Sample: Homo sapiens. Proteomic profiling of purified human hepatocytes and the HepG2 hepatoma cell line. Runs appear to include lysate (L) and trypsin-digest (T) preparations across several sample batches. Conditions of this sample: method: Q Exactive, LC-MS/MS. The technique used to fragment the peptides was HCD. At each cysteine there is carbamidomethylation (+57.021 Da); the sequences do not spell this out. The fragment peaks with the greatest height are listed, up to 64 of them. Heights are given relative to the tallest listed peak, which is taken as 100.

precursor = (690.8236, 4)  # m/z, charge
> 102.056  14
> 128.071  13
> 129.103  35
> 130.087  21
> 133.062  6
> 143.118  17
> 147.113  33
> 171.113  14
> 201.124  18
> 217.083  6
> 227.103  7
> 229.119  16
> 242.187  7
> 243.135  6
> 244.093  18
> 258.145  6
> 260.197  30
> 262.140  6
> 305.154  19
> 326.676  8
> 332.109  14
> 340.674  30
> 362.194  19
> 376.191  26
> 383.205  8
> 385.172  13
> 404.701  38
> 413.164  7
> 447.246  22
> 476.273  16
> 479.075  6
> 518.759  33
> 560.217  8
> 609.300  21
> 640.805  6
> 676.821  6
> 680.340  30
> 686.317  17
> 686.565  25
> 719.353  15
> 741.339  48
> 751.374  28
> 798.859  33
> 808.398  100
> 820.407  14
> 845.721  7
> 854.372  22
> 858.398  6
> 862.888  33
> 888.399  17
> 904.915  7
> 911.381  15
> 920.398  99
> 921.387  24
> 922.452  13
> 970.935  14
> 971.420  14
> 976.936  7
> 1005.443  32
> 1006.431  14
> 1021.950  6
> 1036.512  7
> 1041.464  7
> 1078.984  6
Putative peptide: PERPEAAGLDQDERSSSDTNESEIK
Match probability: 99%
Other possibilities: none close
Modifications: none; Explained intensity: 80%; Protein match: Ribonucleoside-diphosphate reductase subunit M2 B (RRM2B, Q7LG56); Location: 4-28; Observed mass: 2759.265 Da
Fragment annotation:
147.113  y1
260.197  y2
476.273  y4
719.353  y6
820.407  y7
676.821  y12^2
741.339  y13^2
798.859  y14^2
862.888  y15^2
920.398  y16^2
976.936  y17^2
1005.443  y18^2
888.399  y24^3
227.103  b2
383.205  b3
609.300  b5
305.154  b5^2
680.340  b6
340.674  b6^2
751.374  b7
376.191  b7^2
808.398  b8
404.701  b8^2
1036.512  b10
518.759  b10^2
970.935  b18^2
129.103  y1-18
130.087  y1-17
242.187  y2-18
854.372  y15-17^2
904.915  b17-17^2
686.317  p-18^4
686.565  p-17^4
143.118  internal-GL-28
171.113  internal-GL
201.124  internal-LD-28
217.083  internal-DT
229.119  internal-LD
243.135  internal-EI
244.093  internal-DQ
102.056  imm. E